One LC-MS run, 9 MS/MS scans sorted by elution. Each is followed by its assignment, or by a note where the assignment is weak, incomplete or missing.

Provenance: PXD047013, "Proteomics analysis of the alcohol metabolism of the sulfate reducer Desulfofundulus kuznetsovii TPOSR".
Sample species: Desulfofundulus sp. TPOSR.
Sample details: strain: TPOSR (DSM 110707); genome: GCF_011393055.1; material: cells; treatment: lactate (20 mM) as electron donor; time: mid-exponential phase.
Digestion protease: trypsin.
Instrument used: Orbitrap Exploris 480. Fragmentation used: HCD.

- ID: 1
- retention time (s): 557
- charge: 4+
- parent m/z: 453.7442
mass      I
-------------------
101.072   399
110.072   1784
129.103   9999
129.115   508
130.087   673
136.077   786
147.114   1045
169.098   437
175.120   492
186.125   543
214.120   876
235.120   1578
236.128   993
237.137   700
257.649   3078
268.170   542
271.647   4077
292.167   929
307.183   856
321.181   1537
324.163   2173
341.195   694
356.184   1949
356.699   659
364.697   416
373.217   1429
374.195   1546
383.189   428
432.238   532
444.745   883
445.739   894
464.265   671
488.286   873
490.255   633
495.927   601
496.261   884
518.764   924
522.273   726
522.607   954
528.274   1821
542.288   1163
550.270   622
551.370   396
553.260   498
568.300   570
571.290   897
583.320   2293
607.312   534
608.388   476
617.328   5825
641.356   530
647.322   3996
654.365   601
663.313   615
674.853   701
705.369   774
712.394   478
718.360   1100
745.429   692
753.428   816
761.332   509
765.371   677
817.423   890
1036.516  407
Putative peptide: TKPHVNVGTIGH(+15.99)VDHGK - very low; TKPHVNVGTIGHVDH(+15.99)GK - very low
Ion assignments (top candidate): 110.072 imm. H, 129.103 y1-H2O+, 130.087 y1-NH3+, 147.114 y1+, 186.125 y2-H2O+, 341.195 y3+, 383.189 y7++, 464.265 b4+, 490.255 y9++, 495.927 y14+++, 496.261 y14+++ 13C, 518.764 y10++, 528.274 y15+++, 568.300 y11++, 674.853 y13++, 765.371 y7+, 1036.516 y10+

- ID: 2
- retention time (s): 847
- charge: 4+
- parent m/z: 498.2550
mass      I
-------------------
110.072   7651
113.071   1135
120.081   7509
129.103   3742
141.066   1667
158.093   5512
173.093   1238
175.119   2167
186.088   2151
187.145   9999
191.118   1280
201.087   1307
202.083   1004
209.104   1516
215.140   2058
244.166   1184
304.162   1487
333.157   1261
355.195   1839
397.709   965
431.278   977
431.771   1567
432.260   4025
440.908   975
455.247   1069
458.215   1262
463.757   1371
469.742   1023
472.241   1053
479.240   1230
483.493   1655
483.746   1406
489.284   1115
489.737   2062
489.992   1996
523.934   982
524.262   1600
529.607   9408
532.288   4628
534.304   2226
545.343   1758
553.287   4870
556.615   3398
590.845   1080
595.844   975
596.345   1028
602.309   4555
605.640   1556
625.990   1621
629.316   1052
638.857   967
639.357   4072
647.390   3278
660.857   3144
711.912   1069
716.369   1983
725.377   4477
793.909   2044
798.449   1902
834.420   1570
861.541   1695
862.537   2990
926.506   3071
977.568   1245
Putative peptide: NAFAHESGIHQD(-18.01)GVLKER - fairly high
Chemical formula: C86H132N28O27; Monoisotopic mass: 1988.9817 Da; Bond coverage: 13 of 17; Order not shown by the fragments: S7-I9, D12-V14
Ion assignments: 110.072 imm. H, 120.081 imm. F, 158.093 a2+, 175.119 y1+, 186.088 b2+, 209.104 int. AH, 304.162 y2+, 333.157 b3+, 355.195 y9+++, 432.260 y3+, 440.908 y12+++, 455.247 y8-NH3++, 463.757 y8++, 469.742 y17++++, 529.607 y14+++, 532.288 y9++, 545.343 y4+, 553.287 y15+++, 602.309 y16+++, 625.990 y17+++, 660.857 y12++, 716.369 y13-H2O++, 725.377 y13++, 793.909 y14++, 798.449 y7+, 926.506 y8+

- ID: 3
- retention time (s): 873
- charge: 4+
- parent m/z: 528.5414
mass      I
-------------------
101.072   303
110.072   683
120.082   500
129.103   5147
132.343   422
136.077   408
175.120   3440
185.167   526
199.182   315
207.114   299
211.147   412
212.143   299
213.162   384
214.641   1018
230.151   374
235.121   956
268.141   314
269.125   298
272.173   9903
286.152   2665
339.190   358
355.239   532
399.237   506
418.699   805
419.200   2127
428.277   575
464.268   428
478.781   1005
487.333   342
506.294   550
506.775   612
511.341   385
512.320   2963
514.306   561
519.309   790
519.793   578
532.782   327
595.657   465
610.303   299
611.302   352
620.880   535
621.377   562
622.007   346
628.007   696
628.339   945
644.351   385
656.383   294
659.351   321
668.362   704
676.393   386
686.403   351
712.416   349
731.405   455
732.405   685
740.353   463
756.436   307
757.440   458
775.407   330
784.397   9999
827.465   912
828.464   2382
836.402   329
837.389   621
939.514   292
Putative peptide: TKPHVNVGTIGHVDHGKTTL - fairly high
Chemical formula: C92H151N29O28; Monoisotopic mass: 2110.1283 Da; Bond coverage: 8 of 19; Order not shown by the fragments: T1-K2, V5-N6, G8-I10, G11-D14, G16-L20
Ion assignments: 110.072 imm. H, 212.143 b2-H2O+, 230.151 b2+, 339.190 b6++, 464.268 b4+, 519.309 y5+, 532.782 y10++, 595.657 y17+++, 628.007 y18+++, 628.339 y18+++ 13C, 656.383 y6+, 659.351 y13-H2O++, 668.362 y13++

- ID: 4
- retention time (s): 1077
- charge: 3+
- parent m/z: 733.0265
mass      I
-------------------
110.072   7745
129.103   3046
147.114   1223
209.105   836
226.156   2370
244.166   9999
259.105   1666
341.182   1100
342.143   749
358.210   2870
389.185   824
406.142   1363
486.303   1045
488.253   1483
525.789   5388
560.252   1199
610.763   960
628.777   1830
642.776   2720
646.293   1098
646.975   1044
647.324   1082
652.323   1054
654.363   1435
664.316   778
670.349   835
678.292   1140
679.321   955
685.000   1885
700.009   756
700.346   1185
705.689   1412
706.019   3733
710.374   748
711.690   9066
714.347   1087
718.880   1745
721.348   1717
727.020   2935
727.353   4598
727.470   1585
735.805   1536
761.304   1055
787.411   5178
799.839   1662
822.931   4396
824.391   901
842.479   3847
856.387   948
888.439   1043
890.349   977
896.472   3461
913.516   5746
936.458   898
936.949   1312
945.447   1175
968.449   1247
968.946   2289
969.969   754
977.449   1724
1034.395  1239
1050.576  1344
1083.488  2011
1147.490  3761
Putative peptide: GSNM(+15.99)FAHESGIHADGALKNPK - high
Chemical formula: C93H145N29O31S; Monoisotopic mass: 2196.0382 Da; Bond coverage: 17 of 20; Order not shown by the fragments: G1-S2, S9-G10, G15-A16
Ion assignments: 110.072 imm. H, 129.103 y1-H2O+, 147.114 y1+, 209.105 int. AH, 226.156 y2-H2O+, 244.166 y2+, 259.105 b3+, 341.182 y3-NH3+, 342.143 b4-CH4SO+, 358.210 y3+, 406.142 b4+, 486.303 y4+, 525.789 y10++, 560.252 b6-CH4SO+, 642.776 b12++, 654.363 y13++, 678.292 b13++, 685.000 y19+++, 710.374 y14-NH3++, 711.690 p-CH4SO+++, 718.880 y14++, 727.020 p-H2O+++, 727.353 p-NH3+++, 735.805 b14++, 761.304 b7+, 787.411 y15++, 799.839 b16++, 822.931 y16++, 842.479 y8+, 856.387 b17++, 890.349 b8+, 896.472 y17++, 913.516 y9+, 968.449 b19-H2O++, 968.946 b19-NH3++, 969.969 y18++, 977.449 b19++, 1034.395 b10+, 1050.576 y10+, 1083.488 b11-CH4SO+, 1147.490 b11+

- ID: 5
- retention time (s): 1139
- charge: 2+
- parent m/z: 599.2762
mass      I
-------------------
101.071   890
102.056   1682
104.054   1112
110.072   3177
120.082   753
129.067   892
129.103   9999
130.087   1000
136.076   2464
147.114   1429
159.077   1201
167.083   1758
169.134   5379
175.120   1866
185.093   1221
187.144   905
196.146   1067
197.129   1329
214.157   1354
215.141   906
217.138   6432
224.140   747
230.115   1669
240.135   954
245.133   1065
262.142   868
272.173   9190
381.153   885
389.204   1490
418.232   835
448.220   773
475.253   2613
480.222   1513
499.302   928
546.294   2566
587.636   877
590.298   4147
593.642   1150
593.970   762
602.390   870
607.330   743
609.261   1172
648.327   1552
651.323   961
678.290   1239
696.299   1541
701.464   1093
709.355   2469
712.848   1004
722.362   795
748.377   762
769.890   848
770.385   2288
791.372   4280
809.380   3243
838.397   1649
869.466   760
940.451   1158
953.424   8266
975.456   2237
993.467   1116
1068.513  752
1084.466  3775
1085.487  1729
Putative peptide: IMDEYAGGVS(+27.99)K - fairly high
Chemical formula: C51H80N12O19S; Monoisotopic mass: 1196.5383 Da; Bond coverage: 9 of 10; Order not shown by the fragments: G8-V9
Ion assignments: 102.056 imm. E, 104.054 imm. M, 129.103 y1-H2O+, 130.087 y1-NH3+, 136.076 imm. Y, 147.114 y1+, 217.138 a2+, 245.133 b2+, 262.142 y2+, 418.232 y4+, 475.253 y5+, 546.294 y6+, 709.355 y7+, 838.397 y8+, 953.424 y9+, 1084.466 y10+

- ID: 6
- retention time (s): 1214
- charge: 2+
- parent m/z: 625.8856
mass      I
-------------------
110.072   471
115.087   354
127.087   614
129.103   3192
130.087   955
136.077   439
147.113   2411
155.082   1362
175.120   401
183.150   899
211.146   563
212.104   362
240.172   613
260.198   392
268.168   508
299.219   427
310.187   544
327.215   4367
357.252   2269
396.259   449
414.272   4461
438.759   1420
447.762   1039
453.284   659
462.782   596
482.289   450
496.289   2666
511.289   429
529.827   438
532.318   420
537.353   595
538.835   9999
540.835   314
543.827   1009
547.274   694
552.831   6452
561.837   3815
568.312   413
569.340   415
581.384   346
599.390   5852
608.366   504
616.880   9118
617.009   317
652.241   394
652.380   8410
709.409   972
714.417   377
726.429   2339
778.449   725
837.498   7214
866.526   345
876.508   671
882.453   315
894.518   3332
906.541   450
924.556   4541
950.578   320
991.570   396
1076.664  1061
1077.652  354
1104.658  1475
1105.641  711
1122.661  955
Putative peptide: LGRPLDGKGPIK - high
Chemical formula: C56H99N17O15; Monoisotopic mass: 1249.7507 Da; Bond coverage: 9 of 11; Order not shown by the fragments: P4-L5, G7-K8
Ion assignments: 127.087 int. GP-CO, 129.103 y1-H2O+, 130.087 y1-NH3+, 147.113 y1+, 155.082 int. GP, 183.150 int. PL-CO, 211.146 int. PL, 260.198 y2+, 268.168 int. GPI, 299.219 a3+, 310.187 b3-NH3+, 327.215 b3+, 357.252 y3+, 396.259 y4-H2O+, 414.272 y4+, 438.759 b9-H2O++, 447.762 b9++, 462.782 y9++, 496.289 b10++, 511.289 int. PLDGK, 532.318 y10-NH3++, 537.353 b5+, 540.835 y10++, 543.827 b11-H2O++, 552.831 b11++, 568.312 int. PLDGKG, 569.340 y11++, 599.390 y6+, 616.880 p-H2O++, 652.380 b6+, 714.417 y7+, 837.498 b8+, 866.526 a9+, 876.508 b9-H2O+, 894.518 b9+, 906.541 y9-H2O+, 924.556 y9+, 991.570 b10+, 1076.664 a11+, 1104.658 b11+

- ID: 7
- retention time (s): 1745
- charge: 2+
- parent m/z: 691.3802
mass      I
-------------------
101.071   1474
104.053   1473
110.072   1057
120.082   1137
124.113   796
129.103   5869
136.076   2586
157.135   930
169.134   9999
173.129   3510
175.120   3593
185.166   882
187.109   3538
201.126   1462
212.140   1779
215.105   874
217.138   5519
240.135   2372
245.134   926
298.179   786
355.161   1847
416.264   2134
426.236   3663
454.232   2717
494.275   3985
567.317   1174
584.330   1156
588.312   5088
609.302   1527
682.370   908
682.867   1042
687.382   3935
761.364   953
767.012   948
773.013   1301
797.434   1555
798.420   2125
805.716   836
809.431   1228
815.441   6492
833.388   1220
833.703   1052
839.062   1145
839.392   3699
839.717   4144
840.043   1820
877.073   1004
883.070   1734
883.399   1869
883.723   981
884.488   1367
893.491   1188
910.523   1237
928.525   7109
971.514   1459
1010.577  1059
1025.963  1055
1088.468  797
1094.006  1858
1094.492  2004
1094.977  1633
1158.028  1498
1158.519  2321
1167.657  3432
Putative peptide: DVGT(-18.01)VIQVGDGIAR - fairly high
Chemical formula: C59H100N18O20; Monoisotopic mass: 1380.7361 Da; Bond coverage: 8 of 13; Order not shown by the fragments: D1-V2, G3-T4, G9-D10, G11-A13
Ion assignments: 101.071 imm. Q, 175.120 y1+, 187.109 a2+, 215.105 b2+, 240.135 int. VGT(-18.01), 355.161 b4+, 416.264 y4+, 426.236 a5+, 454.232 b5+, 567.317 b6+, 584.330 y12++, 588.312 y6+, 682.370 p-H2O++, 682.867 p-NH3++, 687.382 y7+, 797.434 y8-H2O+, 798.420 y8-NH3+, 815.441 y8+, 910.523 y9-H2O+, 928.525 y9+, 1010.577 y10-NH3+, 1167.657 y12+

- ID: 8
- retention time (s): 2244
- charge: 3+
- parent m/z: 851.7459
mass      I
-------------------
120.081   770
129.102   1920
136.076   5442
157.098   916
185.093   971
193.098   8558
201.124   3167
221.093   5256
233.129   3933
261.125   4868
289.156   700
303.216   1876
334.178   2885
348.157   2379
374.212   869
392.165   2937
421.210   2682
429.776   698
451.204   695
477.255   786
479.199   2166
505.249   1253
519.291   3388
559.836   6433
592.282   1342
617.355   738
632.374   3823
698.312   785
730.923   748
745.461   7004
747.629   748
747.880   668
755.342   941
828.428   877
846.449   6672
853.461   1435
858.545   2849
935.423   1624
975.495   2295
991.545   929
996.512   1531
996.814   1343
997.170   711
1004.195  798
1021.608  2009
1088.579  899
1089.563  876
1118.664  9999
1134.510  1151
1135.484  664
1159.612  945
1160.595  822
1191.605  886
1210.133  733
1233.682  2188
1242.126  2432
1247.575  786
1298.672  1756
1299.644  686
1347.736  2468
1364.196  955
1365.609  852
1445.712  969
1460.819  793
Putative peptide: GGTEVHFGEYGLM(+15.99)ALEPAW(+15.99)ITSR - very low
Ion assignments: 120.081 imm. F, 136.076 imm. Y, 846.449 y7+, 975.495 y8+, 1088.579 y9+, 1159.612 y10+, 1247.575 b12+

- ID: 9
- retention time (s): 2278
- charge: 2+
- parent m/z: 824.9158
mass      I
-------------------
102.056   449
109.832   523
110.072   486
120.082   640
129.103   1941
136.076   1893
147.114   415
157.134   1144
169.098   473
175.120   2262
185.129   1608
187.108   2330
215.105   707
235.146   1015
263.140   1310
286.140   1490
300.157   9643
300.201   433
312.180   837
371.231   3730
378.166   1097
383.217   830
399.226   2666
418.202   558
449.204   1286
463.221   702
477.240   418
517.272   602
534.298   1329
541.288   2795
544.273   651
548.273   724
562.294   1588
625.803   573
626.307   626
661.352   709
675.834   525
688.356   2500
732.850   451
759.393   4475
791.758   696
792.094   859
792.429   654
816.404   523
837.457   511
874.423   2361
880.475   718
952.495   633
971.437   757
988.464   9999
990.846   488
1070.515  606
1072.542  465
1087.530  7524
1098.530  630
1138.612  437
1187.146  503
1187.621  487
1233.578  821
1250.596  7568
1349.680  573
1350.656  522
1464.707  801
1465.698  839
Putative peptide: LADVYVNDAFGTAHR - high
Chemical formula: C73H109N21O23; Monoisotopic mass: 1647.8005 Da; Bond coverage: 12 of 14; Order not shown by the fragments: L1-A2, G11-T12
Ion assignments: 110.072 imm. H, 120.082 imm. F, 136.076 imm. Y, 157.134 a2+, 175.120 y1+, 185.129 b2+, 187.108 int. DV-CO, 215.105 int. DV, 235.146 int. VY-CO, 263.140 int. VY, 286.140 int. ADV, 300.157 b3+, 312.180 y2+, 371.231 a4+, 378.166 int. DVY, 383.217 y3+, 399.226 b4+, 449.204 int. ADVY, 477.240 int. DVYV, 534.298 a5+, 541.288 y5+, 544.273 y10++, 562.294 b5+, 625.803 y11++, 626.307 y11++ 13C, 661.352 b6+, 688.356 y6+, 732.850 y13++, 759.393 y7+, 816.404 p-NH3++, 874.423 y8+, 971.437 y9-NH3+, 988.464 y9+, 1070.515 y10-NH3+, 1087.530 y10+, 1233.578 y11-NH3+, 1250.596 y11+, 1349.680 y12+, 1464.707 y13+, 1465.698 y13+ 13C